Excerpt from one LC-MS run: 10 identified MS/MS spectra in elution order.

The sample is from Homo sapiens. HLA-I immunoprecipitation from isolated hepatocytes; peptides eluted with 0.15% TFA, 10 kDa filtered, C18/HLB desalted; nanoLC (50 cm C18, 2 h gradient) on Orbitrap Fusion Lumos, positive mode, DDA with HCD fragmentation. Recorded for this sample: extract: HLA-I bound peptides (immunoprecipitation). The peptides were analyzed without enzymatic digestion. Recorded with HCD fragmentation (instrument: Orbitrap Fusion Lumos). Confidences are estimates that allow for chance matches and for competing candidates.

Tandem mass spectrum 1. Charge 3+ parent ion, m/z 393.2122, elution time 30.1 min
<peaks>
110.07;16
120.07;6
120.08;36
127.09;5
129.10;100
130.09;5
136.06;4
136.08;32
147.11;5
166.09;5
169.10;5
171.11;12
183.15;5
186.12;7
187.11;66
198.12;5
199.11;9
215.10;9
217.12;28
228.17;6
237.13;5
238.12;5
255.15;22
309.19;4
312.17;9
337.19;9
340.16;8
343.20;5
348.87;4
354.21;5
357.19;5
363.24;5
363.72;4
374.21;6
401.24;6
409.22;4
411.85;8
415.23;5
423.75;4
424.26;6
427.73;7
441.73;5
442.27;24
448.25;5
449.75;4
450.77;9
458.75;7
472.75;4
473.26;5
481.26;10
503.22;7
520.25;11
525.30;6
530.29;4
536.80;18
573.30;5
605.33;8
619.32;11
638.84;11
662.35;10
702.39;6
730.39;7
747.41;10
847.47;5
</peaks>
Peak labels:
  120.07 y1
  136.08 imm(Y)
  187.11 a2
  199.11 y2-H2O
  215.10 b2
  217.12 y2
  343.20 b3
  357.19 int(GKGN)
  409.22 y8-H2O^2
  415.23 b8-H2O^2
  424.26 b4-H2O
  442.27 b4
  448.25 int(KVYG)
  472.75 b9-NH3^2
  473.26 y9-H2O^2
  481.26 b9^2
  573.30 y6
  605.33 b5
  662.35 b6
  847.47 b8
Best match: DVKVYGKGNPT (almost certain, 99%)
Elemental formula: C52H84N14O17; Share of listed intensity explained: 36%; Bonds covered: 8 of 10; Residues the ladder does not order: D1-V2, K7-G8

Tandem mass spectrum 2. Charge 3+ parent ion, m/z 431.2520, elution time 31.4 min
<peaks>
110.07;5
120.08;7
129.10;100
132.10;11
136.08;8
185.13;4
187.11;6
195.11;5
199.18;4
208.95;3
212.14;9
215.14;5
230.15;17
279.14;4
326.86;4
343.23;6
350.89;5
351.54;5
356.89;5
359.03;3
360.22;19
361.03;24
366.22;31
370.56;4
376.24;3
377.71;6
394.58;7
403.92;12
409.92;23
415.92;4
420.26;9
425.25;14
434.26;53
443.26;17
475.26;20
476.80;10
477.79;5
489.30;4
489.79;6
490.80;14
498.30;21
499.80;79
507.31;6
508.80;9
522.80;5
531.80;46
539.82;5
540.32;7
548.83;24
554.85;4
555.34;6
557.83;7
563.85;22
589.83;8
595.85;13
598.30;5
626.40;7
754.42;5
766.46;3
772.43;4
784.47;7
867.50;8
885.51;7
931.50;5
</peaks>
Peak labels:
  132.10 y1
  212.14 b2-H2O
  215.14 y2-CH4SO
  230.15 b2
  279.14 y2
  343.23 b3
  409.92 prec-CH4SO^3
  425.25 prec-H2O^3
  443.26 y8-CH4SO^2
  475.26 y8^2
  498.30 b9-H2O^2
  499.80 y9-CH4SO^2
  507.31 b9^2
  522.80 y9-H2O^2
  531.80 y9^2
  563.85 y10-CH4SO^2
  595.85 y10^2
  772.43 y7-CH4SO
  885.51 y8-CH4SO
  931.50 y8-H2O
Best match: TKIIRDKGTM[+15.9949]L (almost certain, 99%)
Elemental formula: C55H102N16O17S; Share of listed intensity explained: 41%; Bonds covered: 5 of 10; Residues the ladder does not order: I4-T9

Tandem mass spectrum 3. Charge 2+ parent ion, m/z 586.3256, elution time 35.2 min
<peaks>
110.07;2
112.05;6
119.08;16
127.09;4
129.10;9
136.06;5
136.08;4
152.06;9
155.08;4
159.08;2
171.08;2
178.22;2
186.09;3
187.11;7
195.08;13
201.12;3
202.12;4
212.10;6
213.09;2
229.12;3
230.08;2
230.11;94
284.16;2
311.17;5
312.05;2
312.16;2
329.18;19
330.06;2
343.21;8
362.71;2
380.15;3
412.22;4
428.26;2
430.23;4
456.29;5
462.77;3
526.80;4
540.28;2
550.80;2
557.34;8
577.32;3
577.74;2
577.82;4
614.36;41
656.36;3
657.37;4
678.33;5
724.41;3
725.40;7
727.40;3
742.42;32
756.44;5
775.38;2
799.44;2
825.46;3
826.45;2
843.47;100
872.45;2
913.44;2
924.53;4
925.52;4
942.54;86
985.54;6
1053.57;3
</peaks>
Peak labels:
  159.08 int(GT)
  186.09 int(QG)
  187.11 y2
  201.12 int(VT)
  202.12 a2
  212.10 b2-H2O
  213.09 b2-NH3
  230.11 b2
  311.17 b3-H2O
  312.16 b3-NH3
  329.18 b3
  343.21 y3
  362.71 y7-H2O^2
  412.22 b4-H2O
  428.26 int(GTIR)
  430.23 b4
  456.29 y4
  462.77 y9-H2O^2
  526.80 y10-H2O^2
  540.28 b5-H2O
  557.34 y5
  577.32 prec-H2O^2
  577.82 prec-H2O^2 13C
  614.36 y6
  724.41 y7-H2O
  725.40 y7-NH3
  742.42 y7
  825.46 y8-H2O
  826.45 y8-NH3
  843.47 y8
  924.53 y9-H2O
  942.54 y9
  985.54 b9
  1053.57 y10-NH3
Best match: TQVTQGTIRPA (almost certain, 99%)
Elemental formula: C49H86N16O17; Share of listed intensity explained: 79%; Bonds covered: 8 of 10; Residues the ladder does not order: T1-Q2, P10-A11

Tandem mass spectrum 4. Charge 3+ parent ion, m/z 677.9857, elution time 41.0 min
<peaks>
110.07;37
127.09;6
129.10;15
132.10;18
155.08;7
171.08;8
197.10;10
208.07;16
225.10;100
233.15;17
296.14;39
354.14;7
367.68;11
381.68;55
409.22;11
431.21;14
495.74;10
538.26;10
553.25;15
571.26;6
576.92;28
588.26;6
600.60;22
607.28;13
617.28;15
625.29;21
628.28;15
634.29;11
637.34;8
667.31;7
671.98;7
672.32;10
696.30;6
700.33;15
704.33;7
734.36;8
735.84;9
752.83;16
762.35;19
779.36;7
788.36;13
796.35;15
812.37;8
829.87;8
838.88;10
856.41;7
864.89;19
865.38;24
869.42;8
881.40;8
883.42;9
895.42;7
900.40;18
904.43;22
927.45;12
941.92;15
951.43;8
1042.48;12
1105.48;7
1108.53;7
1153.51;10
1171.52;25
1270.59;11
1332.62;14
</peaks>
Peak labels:
  110.07 imm(H)
  132.10 y1
  197.10 a2
  225.10 b2
  233.15 y2
  296.14 b3
  354.14 int(SEH)
  381.68 b7^2
  409.22 b4
  431.21 b8^2
  495.74 b9^2
  553.25 b10^2
  607.28 b6-H2O
  617.28 b12^2
  625.29 b6
  671.98 prec-H2O^3
  672.32 prec-H2O^3 13C
  700.33 y7
  704.33 y14^2
  734.36 a7
  762.35 b7
  812.37 y16^2
  856.41 y9
  864.89 b17^2
  865.38 b17^2 13C
  895.42 y18-H2O^2
  900.40 b18^2
  904.43 y18^2
  927.45 y10
  941.92 b19-H2O^2
  1042.48 y11
  1105.48 b10
  1153.51 y12-H2O
  1171.52 y12
  1270.59 y13
  1332.62 b13
Best match: SHAISEHVEDAGVHSGDATL (almost certain, 99%)
Elemental formula: C84H130N26O33; Share of listed intensity explained: 69%; Bonds covered: 14 of 19; Residues the ladder does not order: S1-H2, S5-E6, H14-D17

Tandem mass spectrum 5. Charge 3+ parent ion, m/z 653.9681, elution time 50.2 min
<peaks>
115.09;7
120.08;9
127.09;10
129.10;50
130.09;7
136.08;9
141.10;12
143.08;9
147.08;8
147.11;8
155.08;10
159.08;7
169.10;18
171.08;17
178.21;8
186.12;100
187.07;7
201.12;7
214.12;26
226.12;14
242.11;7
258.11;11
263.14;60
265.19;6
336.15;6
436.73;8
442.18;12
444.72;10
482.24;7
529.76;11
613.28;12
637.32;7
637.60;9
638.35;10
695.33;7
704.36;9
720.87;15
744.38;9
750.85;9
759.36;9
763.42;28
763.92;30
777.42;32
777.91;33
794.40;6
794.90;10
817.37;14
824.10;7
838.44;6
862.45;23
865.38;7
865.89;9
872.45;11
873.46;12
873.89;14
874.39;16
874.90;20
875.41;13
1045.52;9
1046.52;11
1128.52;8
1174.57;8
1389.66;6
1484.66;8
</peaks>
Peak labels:
  120.08 imm(F)
  186.12 a2
  214.12 b2
  263.14 y2
  482.24 int(HESK)
  695.33 y12^2
  744.38 y6
  750.85 y13-NH3^2
  759.36 y13^2
  865.38 y15-NH3^2
  865.89 y15-NH3^2 13C
  873.89 y15^2
  874.39 y15^2 13C
  874.90 y15^2 13C2
  875.41 y7
  1045.52 y9
  1046.52 y9 13C
  1174.57 y10
  1389.66 y12
Best match: NVNDQTNEGIMHESKPF (almost certain, 99%)
Elemental formula: C82H126N24O30S; Share of listed intensity explained: 38%; Bonds covered: 8 of 16; Residues the ladder does not order: N1-V2, N3-D4, T6-N7, G9-I10, H12-K15, P16-F17

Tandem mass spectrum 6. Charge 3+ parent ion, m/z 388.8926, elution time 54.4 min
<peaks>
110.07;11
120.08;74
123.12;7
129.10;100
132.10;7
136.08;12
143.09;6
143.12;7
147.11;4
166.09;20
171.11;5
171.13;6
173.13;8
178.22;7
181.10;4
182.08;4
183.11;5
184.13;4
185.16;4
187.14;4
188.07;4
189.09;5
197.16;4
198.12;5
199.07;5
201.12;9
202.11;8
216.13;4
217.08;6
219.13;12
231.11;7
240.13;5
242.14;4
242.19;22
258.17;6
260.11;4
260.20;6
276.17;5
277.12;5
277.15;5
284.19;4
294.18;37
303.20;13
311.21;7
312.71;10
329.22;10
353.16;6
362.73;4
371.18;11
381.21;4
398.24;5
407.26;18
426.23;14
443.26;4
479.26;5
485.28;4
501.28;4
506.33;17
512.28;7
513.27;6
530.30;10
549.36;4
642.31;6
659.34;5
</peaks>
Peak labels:
  120.08 imm(F)
  166.09 y1
  198.12 b2-H2O
  216.13 b2
  277.15 y2-NH3
  294.18 y2
  311.21 b3-H2O
  329.22 b3
  407.26 y3
  426.23 b4-NH3
  443.26 b4
  506.33 y4
  512.28 b5-H2O
  513.27 b5-NH3
  530.30 b5
  642.31 b6-NH3
  659.34 b6
Best match: KSINSEVLKF (almost certain, 99%)
Elemental formula: C53H89N13O16; Share of listed intensity explained: 39%; Bonds covered: 8 of 9; Residues the ladder does not order: K1-S2

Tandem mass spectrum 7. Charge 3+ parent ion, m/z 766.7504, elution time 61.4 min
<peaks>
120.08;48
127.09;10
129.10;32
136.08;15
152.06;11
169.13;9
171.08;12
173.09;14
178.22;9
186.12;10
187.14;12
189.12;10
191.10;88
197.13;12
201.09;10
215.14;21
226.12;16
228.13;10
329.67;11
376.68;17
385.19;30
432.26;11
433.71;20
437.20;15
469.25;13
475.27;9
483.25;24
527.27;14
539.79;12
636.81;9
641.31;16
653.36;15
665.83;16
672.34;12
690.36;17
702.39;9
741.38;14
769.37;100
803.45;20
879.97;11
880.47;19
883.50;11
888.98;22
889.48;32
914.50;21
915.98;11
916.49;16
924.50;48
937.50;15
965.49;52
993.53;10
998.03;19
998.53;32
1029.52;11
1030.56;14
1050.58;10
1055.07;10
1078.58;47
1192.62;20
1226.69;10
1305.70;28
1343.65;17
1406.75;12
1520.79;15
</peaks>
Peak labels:
  120.08 imm(F)
  169.13 int(PV-CO)
  173.09 y2-H2O
  187.14 int(IT-CO)
  191.10 y2
  197.13 int(PV)
  215.14 int(IT)
  226.12 int(QP)
  228.13 int(LN)
  376.68 b7-NH3^2
  385.19 b7^2
  433.71 b8^2
  475.27 int(KQAF)
  483.25 b9^2
  527.27 b5
  539.79 b10^2
  641.31 b6
  653.36 b12^2
  741.38 a7
  769.37 b7
  879.97 b16-H2O^2
  880.47 b16-NH3^2
  888.98 b16^2
  889.48 b16^2 13C
  915.98 b17-NH3^2
  924.50 b17^2
  937.50 a9
  965.49 b9
  993.53 y9
  998.03 b18^2
  998.53 b18^2 13C
  1050.58 a10
  1078.58 b10
  1192.62 b11
  1305.70 b12
  1406.75 b13
  1520.79 b14
Best match: ANRGQNQPVLNITNKQAFITA (almost certain, 99%)
Elemental formula: C99H164N32O31; Share of listed intensity explained: 71%; Bonds covered: 14 of 20; Residues the ladder does not order: A1-Q5, K15-Q16, T20-A21

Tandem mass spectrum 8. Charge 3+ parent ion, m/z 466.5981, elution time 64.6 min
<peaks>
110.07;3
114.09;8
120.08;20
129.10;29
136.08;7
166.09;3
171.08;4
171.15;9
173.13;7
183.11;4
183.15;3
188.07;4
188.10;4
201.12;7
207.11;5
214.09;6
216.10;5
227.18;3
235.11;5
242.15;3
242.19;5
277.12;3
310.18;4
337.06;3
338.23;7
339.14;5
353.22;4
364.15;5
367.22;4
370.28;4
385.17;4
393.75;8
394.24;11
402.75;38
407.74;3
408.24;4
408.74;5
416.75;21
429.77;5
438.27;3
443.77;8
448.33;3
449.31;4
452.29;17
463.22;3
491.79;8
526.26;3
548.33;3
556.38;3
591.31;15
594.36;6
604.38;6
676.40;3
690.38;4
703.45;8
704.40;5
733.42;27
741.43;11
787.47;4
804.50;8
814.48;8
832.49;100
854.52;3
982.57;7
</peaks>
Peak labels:
  120.08 imm(F)
  136.08 imm(Y)
  188.10 a2
  216.10 b2
  310.18 y2
  438.27 y3
  491.79 y9^2
  526.26 b6-H2O
  548.33 y10^2
  594.36 y5
  741.43 y6
  854.52 y7
  982.57 y9
Best match: NTSLGAIFGVKKY (almost certain, 99%)
Elemental formula: C65H104N16O18; Share of listed intensity explained: 15%; Bonds covered: 8 of 12; Residues the ladder does not order: N1-T2, G5-A6, G9-V10, K12-Y13

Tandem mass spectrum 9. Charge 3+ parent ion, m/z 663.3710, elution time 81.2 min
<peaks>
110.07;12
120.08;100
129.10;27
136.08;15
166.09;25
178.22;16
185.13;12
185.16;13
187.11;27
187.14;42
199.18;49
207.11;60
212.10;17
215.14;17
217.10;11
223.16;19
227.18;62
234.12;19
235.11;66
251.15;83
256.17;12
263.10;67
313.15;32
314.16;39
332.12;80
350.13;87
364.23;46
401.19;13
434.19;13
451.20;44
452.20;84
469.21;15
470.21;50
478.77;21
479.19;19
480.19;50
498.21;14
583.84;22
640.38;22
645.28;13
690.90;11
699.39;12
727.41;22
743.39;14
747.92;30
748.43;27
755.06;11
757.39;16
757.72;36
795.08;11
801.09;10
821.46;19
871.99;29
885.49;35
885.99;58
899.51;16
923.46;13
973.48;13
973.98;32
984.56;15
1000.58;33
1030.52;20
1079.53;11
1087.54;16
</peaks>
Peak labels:
  120.08 imm(F)
  478.77 b9^2
  583.84 b11^2
  640.38 b12^2
  690.90 b13^2
  699.39 b6
  747.92 b14^2
  821.46 b15^2
  885.49 b16^2
  885.99 b16^2 13C
Best match: RRTAVDSGIPLLTNFQVT (highly likely, 90%)
Elemental formula: C87H146N26O27; Share of listed intensity explained: 17%; Bonds covered: 8 of 17; Residues the ladder does not order: R1-D6, S7-I9, P10-L11, V17-T18

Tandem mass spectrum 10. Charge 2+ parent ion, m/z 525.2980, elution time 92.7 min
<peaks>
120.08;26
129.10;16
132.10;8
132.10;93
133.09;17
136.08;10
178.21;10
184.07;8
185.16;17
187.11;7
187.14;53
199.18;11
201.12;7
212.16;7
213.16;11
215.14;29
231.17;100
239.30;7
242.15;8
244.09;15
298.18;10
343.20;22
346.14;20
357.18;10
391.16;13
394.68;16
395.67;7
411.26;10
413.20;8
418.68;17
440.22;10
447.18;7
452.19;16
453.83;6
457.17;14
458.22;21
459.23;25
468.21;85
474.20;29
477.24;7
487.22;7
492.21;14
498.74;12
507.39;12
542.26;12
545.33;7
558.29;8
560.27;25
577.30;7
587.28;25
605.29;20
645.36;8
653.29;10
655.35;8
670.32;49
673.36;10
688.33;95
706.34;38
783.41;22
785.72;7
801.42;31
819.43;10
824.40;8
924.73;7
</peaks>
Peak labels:
  120.08 imm(F)
  132.10 y1
  187.14 a2
  213.16 y2-H2O
  215.14 b2
  231.17 y2
  242.15 int(IQ)
  244.09 int(QD)
  343.20 b3
  357.18 int(IQD)
  391.16 int(QDF)
  440.22 b4-H2O
  458.22 b4
  477.24 int(DFTI)
  492.21 int(QDFT)
  577.30 a5
  587.28 b5-H2O
  605.29 b5
  688.33 b6-H2O
  706.34 b6
  801.42 b7-H2O
  819.43 b7
Best match: TIQDFTIVL (almost certain, 99%)
Elemental formula: C49H80N10O15; Share of listed intensity explained: 52%; Bonds covered: 7 of 8; Residues the ladder does not order: T1-I2